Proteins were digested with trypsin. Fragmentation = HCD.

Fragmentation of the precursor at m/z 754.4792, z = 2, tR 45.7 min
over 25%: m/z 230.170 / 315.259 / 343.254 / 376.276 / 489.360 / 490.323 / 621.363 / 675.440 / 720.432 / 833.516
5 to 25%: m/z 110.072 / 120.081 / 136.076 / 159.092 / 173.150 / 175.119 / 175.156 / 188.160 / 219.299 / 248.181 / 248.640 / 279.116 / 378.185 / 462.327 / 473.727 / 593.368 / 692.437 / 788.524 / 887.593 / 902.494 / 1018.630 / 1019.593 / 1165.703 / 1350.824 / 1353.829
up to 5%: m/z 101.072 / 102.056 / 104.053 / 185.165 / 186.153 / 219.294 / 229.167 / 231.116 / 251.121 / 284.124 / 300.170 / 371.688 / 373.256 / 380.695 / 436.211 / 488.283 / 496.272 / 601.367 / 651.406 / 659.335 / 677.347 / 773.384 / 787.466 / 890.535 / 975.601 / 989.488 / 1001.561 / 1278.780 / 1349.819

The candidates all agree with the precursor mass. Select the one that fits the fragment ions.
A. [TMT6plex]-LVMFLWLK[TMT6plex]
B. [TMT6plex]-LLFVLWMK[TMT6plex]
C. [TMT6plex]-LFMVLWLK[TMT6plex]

C. Matched ions (b and y): 9 for A, 3 for B and 13 for C.

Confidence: 0.99
Fragment matches:
m/z 104.053: imm. M
m/z 120.081: imm. F
m/z 159.092: imm. W
m/z 230.170: tag ion
m/z 231.116: internal MV
m/z 251.121: internal FM-CO
m/z 279.116: internal FM
m/z 300.170: internal LW
m/z 315.259: a1
m/z 343.254: b1
m/z 376.276: y1
m/z 378.185: internal FMV
m/z 462.327: a2
m/z 489.360: y2
m/z 490.323: b2
m/z 593.368: a3
m/z 621.363: b3
m/z 675.440: y3
m/z 692.437: a4
m/z 720.432: b4
m/z 788.524: y4
m/z 833.516: b5
m/z 887.593: y5
m/z 1018.630: y6
m/z 1019.593: b6
m/z 1165.703: y7